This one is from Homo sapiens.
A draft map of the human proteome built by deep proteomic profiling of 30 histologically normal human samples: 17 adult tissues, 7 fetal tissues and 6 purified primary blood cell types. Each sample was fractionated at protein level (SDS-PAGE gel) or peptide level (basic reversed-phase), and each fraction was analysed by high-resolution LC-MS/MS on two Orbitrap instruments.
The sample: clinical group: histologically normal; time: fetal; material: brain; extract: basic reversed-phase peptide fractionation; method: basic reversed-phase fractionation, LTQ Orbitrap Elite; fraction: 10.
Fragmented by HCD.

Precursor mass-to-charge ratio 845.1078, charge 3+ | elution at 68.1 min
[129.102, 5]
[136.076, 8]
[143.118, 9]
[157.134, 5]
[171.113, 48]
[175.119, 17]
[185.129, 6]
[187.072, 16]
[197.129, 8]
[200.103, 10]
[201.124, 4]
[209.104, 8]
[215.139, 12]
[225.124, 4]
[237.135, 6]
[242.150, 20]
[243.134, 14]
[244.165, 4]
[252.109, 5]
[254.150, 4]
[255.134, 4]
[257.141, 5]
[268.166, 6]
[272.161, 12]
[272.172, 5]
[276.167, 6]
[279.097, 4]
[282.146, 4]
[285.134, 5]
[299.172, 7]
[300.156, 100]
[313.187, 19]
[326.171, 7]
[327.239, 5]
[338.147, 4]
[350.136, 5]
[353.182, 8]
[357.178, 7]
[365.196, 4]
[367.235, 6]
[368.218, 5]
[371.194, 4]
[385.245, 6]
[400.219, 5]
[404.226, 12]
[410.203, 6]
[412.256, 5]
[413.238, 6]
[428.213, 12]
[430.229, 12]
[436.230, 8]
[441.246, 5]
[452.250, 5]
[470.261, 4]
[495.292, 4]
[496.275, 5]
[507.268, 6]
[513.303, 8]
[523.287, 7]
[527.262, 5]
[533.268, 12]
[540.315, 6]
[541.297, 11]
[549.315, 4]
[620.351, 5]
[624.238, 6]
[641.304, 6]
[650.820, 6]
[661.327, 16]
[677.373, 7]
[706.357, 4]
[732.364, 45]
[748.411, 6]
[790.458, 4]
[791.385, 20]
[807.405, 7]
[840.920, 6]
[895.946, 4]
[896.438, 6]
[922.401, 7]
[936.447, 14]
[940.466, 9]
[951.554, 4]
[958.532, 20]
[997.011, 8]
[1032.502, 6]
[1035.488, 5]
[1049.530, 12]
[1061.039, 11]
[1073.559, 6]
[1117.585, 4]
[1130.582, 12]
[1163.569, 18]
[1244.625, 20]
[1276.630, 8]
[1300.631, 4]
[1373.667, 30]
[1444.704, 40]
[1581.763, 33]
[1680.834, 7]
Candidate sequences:
1. LGELGAIAQVHAENGDIIAQEQTR: 99%
Formula: C107H177N33O38; Theoretical neutral mass: 2532.2932 Da; Backbone bonds with an ion: 20 of 23
Peak labels: 300.16: b3; 171.11: b2; 732.36: y6; 1444.70: y13; 1581.76: y14; 1373.67: y12; 958.53: y8; 1244.63: y11; 791.39: y14(2+); 242.15: internal LGA; 313.19: internal IAQ; 175.12: y1; 187.07: internal GE; 661.33: y5; 243.13: internal EL; 215.14: internal EL-28; 404.23: y3; 1130.58: y10; 533.27: y4; 272.16: a3; 1061.04: y20(2+); 541.30: b6; 200.10: internal AQ; 143.12: a2; 940.47: y17(2+); 513.30: a6; 209.10: internal HA; 997.01: y18(2+); 436.23: internal AQVH; 1680.83: y15; 357.18: internal GELG; 523.29: b6-18; 299.17: internal AQV; 385.25: a4; 185.13: internal AI; 413.24: b4; 276.17: y2; 896.44: y16-17(2+); 237.14: internal VH; 840.92: y15(2+); 1073.56: y9; 452.25: b5-18; 412.26: internal IAQV; 157.13: internal AI-28; 225.12: internal EL-18; 365.20: internal QVH; 895.95: y16-18(2+); 282.15: b3-18; 338.15: internal HAE; 1117.59: y21(2+); 371.19: internal ELGA; 470.26: b5